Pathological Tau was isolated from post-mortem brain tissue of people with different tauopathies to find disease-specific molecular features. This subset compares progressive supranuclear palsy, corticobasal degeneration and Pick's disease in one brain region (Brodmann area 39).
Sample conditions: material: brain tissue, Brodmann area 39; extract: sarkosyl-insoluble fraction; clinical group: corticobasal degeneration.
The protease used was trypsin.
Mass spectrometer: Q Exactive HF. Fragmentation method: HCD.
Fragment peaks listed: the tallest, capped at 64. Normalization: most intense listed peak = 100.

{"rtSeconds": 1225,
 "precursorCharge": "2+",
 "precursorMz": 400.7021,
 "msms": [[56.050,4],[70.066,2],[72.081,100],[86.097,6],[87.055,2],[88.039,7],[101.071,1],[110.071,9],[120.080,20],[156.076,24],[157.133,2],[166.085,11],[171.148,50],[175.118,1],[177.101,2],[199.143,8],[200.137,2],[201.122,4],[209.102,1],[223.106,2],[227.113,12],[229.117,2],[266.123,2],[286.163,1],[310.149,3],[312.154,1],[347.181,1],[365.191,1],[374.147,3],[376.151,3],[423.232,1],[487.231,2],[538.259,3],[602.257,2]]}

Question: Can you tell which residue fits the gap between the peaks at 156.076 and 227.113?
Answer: Observed 71.037, residue mass 71.037, matched to alanine (A).

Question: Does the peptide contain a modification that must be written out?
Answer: Yes, it has oxidation on M5.

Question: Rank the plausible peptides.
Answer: VVDLM[+15.9949]AH, 99%

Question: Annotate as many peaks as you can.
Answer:
156.076 y1
227.113 y2
374.147 y3
487.231 y4
602.257 y5
199.143 b2
209.102 y2-H2O
310.149 y3-CH4SO
423.232 y4-CH4SO
538.259 y5-CH4SO
171.148 a2
201.122 int. DL-CO
229.117 int. DL
376.151 int. DLM[+15.9949]
72.081 V immonium
86.097 L/I immonium
88.039 D immonium
110.071 H immonium

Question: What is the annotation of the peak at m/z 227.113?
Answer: m/z 227.113 is due to y2, that is, the last 2 residues (AH), charge 1+.